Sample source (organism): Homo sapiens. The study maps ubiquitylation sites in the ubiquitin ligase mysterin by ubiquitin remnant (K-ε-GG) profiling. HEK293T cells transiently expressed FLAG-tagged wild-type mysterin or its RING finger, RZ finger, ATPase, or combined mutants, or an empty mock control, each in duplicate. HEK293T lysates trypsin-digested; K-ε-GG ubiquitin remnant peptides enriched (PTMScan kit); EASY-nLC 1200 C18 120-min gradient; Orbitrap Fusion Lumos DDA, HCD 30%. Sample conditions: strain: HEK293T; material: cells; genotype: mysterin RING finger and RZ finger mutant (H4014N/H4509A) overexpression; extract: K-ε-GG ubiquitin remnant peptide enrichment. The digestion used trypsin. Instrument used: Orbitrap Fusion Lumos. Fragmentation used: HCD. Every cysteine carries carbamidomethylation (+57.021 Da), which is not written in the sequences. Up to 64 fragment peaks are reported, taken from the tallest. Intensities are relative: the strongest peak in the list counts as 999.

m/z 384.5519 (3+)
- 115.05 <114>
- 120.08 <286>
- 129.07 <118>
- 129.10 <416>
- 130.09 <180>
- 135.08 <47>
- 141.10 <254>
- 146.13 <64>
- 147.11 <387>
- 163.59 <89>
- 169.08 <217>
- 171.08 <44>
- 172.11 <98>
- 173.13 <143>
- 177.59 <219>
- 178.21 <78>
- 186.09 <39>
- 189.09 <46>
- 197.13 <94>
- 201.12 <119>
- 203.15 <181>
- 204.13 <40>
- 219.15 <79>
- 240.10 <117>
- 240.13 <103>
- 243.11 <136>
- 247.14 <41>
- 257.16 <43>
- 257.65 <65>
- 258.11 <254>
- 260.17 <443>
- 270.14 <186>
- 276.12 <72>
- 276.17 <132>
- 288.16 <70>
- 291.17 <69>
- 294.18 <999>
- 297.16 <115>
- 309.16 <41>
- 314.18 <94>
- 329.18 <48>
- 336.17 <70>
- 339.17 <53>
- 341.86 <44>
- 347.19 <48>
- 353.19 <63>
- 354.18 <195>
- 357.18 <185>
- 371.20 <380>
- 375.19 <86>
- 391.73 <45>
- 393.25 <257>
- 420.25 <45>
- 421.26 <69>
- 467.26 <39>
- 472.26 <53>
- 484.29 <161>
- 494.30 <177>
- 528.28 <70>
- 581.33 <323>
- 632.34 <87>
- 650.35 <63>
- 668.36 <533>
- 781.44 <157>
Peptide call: K(+114.04)QLSSTVFK
Confidence: 99%
Molecular formula: C51H86N14O16
Precursor error: -0.7 ppm
Explained intensity: 65%
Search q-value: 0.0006
From protein: Fanconi anemia group D2 protein (FANCD2, Q9BXW9)
Organism: Homo sapiens
Stretches of unproven order: K1-Q2
Marked peaks: 120.08 F immonium | 129.10 y1-H2O | 130.09 y1-NH3 | 147.11 y1 | 171.08 int. ST-H2O | 173.13 int. LS-CO | 177.59 b2-NH3 2+ | 189.09 int. ST | 197.13 y3 2+ | 201.12 int. LS | 219.15 int. VF-CO | 247.14 int. VF | 258.11 int. SST-H2O | 270.14 int. LSS-H2O | 276.12 int. SST | 276.17 y2-H2O | 288.16 int. LSS | 291.17 y5 2+ | 294.18 y2 | 354.18 b2-NH3 | 371.20 b2 | 375.19 int. SSTV | 393.25 y3 | 467.26 b3-NH3 | 484.29 b3 | 494.30 y4 | 581.33 y5 | 650.35 y6-H2O | 668.36 y6 | 781.44 y7